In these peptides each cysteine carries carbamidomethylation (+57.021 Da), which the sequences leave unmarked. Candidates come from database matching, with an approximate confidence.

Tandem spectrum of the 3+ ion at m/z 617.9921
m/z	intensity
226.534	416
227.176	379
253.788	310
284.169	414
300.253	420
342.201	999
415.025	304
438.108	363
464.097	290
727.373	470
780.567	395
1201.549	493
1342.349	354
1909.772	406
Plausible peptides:
  LIDIPVSNCINSEIHK 0.90
Share of listed intensity explained: 46%
Neutral mass: 1850.954 Da
Residues the ladder does not order: I4-V6, S7-I10, N11-I14, H15-K16
Fragment annotation: y2 +HK 284.169; y6 727.373; y10 1201.549; b2 +LI 227.176; b3 +D 342.201

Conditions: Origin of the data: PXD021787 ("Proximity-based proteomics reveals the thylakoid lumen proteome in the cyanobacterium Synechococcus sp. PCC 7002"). Organisms in this study: Synechococcus sp. and Picosynechococcus sp. PCC 7002. Sample details: strain: PCC 7002; material: cells; medium: A+ medium, 37 °C, continuous light; treatment: biotin-phenol 2.5 mM 30 min then H2O2 10 mM 1 min (APEX2 labelling); extract: streptavidin enrichment of biotinylated proteins, on-bead trypsin digest. The proteins had been digested by trypsin. Tandem mass spectra were obtained on Q Exactive HF-X. Fragments with a clear isotope pattern were recalculated as singly charged ions.